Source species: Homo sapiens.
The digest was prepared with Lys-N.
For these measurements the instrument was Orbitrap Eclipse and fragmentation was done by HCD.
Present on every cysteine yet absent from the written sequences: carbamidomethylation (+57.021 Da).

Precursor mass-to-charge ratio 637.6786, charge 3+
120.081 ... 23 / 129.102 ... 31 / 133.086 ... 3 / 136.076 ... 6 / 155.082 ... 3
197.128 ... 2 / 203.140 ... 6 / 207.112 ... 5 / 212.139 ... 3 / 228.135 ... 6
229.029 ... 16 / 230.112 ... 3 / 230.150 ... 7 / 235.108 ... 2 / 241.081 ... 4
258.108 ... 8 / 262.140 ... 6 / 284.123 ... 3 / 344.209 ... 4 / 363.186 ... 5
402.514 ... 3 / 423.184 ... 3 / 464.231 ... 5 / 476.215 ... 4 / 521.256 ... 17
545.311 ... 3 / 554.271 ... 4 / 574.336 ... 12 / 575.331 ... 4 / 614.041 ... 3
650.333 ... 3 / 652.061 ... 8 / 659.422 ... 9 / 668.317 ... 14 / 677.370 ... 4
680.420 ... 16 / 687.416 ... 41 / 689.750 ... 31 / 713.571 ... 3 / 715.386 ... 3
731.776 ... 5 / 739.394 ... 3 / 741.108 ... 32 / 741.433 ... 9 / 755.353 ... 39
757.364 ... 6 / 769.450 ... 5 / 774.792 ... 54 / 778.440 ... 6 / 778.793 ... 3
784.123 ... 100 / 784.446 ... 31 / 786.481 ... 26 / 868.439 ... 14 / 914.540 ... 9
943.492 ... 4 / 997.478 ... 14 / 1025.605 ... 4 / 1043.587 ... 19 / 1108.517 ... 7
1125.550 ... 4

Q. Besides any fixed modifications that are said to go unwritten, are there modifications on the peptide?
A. None to report.

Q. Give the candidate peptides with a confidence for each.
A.
#1 KLGFAGLVQEISFGTTKD - very high

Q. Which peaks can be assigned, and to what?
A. 687.416 is b(7); 755.353 is y(7); 786.481 is b(8); 120.081 is F immonium; 1043.587 is b(10); 521.256 is y(5); 868.439 is y(8); 997.478 is y(9); 668.317 is y(6); 574.336 is b(6); 659.422 is a(7); 914.540 is b(9); 1108.517 is y(10)-NH3; 262.140 is y(2); 769.450 is b(8)-NH3; 363.186 is y(3); 464.231 is y(4); 1125.550 is y(10); 344.209 is b(7)++; 554.271 is y(10)-H2O++; 715.386 is b(14)-H2O++